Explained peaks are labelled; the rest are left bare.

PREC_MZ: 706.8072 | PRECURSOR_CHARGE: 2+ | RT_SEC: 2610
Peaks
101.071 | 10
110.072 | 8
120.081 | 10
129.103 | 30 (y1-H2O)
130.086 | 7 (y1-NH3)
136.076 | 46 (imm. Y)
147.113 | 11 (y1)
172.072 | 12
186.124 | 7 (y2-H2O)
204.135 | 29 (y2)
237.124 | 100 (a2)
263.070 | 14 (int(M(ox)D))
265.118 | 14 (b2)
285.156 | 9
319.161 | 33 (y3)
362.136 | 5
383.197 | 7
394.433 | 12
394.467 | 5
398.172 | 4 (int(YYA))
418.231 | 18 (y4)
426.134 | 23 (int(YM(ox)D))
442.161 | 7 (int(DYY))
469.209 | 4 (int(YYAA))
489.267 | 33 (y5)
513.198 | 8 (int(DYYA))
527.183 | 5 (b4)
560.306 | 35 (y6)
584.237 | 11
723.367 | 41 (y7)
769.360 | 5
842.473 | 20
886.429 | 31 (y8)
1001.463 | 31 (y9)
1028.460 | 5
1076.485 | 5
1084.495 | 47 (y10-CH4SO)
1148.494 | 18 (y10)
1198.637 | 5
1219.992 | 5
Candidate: TYM(ox)DYYAAVDGK
Conf.: 99%
Calculated mass: 1411.5966 Da | Error: +2.3 ppm | Backbone bonds with an ion: 10 of 11 | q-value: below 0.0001 | Precursor neutral mass: 1411.600 Da | Order not shown by the fragments: T1-Y2

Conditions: Sample details: organism: Treponema phagedenis; material: cell pellet. The digesting enzyme was trypsin. The data come from Q Exactive.